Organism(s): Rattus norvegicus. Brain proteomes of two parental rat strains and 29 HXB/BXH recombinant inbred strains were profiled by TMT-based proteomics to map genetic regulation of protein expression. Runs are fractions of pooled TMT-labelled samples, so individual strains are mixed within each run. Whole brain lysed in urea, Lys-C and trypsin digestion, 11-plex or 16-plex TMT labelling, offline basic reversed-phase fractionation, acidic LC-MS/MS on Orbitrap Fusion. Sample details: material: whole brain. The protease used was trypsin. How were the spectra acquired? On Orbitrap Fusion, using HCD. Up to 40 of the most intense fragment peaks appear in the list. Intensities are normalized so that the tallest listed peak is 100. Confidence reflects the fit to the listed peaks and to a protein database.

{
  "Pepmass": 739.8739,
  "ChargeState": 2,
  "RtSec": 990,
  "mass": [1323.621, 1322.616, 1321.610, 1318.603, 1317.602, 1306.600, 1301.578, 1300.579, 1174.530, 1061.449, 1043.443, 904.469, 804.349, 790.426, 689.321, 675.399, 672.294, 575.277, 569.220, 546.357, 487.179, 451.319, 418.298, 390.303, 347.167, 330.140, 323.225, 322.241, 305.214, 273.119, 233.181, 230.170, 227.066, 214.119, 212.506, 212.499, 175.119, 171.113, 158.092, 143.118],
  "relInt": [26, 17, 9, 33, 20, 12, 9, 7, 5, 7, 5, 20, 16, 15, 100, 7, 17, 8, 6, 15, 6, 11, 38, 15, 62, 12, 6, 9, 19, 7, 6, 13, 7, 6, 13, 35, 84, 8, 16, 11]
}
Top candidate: [TMTpro]-LQEDNVEGDR, 0.99
Modifications: a TMTpro tag on the N-terminus
Precursor error: -0.1 ppm
Bond coverage: 7 of 9
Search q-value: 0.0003
Organism: Rattus norvegicus
Neutral mass: 1477.733 Da
Order not fixed by the main ion series: V6-E7, G8-D9
Annotated peaks:
- 175.12: y(1)
- 347.17: y(3)
- 575.28: y(5)
- 689.32: y(6)
- 804.35: y(7)
- 1061.45: y(9)
- 418.30: b(1)
- 546.36: b(2)
- 675.40: b(3)
- 790.43: b(4)
- 904.47: b(5)
- 158.09: y(1)-NH3
- 273.12: y(2)-NH3
- 330.14: y(3)-NH3
- 672.29: y(6)-NH3
- 1043.44: y(9)-H2O
- 390.30: a(1)
- 214.12: internal-NV
- 487.18: internal-QEDN
- 305.21: tag ion